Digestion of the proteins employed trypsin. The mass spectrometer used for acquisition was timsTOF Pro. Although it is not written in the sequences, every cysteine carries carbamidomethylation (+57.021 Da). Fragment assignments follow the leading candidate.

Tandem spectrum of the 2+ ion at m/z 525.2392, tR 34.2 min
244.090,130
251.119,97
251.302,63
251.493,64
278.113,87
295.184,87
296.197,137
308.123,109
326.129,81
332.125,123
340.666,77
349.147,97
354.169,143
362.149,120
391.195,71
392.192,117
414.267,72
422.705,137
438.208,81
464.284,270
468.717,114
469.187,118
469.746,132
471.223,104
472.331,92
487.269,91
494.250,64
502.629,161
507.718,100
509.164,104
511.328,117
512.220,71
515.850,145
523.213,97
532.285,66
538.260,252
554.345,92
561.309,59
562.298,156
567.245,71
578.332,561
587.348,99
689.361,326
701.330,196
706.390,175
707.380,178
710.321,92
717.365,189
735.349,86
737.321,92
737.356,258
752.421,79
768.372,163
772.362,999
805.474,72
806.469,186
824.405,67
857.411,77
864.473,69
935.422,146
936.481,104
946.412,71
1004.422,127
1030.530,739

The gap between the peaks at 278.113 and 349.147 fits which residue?
Subtraction gives 71.034, which matches the residue mass of alanine (A) (71.037).

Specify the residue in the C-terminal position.
Arginine, symbol R.

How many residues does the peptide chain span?
8 residues long.

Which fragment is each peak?
391.195 -> y3, 538.260 -> y4, 701.330 -> y5, 772.362 -> y6, 935.422 -> y7, 278.113 -> b2, 349.147 -> b3, 512.220 -> b4, 332.125 -> b3-NH3

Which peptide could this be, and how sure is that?
NYAYFTDR [secure, 99%]

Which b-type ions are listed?
b2, b3 and b4.